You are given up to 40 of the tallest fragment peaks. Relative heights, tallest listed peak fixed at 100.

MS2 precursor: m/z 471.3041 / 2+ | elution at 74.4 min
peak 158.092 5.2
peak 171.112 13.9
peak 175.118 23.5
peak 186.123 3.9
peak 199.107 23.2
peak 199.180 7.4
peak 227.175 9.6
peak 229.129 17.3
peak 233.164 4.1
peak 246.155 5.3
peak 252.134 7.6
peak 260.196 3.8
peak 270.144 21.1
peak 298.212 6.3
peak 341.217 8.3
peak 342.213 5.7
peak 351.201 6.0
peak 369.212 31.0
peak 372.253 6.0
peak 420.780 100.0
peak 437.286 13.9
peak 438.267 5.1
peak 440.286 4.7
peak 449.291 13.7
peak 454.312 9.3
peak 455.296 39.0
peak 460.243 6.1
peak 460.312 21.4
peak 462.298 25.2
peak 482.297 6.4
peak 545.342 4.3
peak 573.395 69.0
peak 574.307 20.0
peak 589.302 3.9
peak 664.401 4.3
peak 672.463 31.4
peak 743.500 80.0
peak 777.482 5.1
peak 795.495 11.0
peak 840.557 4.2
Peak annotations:
- y2+, 260.196
- y4+, 460.312
- y5+, 573.395
- y6+, 672.463
- y7+, 743.500
- y7++, 372.253
- y8+, 840.557
- y8++, 420.780
- b2+, 199.107
- b3+, 270.144
- b4+, 369.212
- b5+, 482.297
- b8+, 795.495
- b3-H2O+, 252.134
- b4-H2O+, 351.201
- b7-H2O+, 664.401
- b8-H2O+, 777.482
- a2+, 171.112
- a4+, 341.217
- prec-H2O++, 462.298
- internal LI-CO, 199.180
- internal LI, 227.175
Assignment: TPAVLSLIK
Probability correct: 0.99
Chemical formula: C44H80N10O12
Monoisotopic mass: 940.5957 Da
Precursor mass error: -2.2 ppm
Share of listed intensity explained: 72%
Bonds covered: 7 of 8
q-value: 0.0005
Observed mass: 940.594 Da

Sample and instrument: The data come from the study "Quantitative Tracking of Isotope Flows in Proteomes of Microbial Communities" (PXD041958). Conditions of this sample: organism: acid mine drainage microbial community; material: biofilm; time: time point 0; setting: laboratory bioreactor, 40 °C, aerobic. The digesting enzyme was trypsin. Mass spectrometer LTQ Orbitrap Velos, fragmentation CID.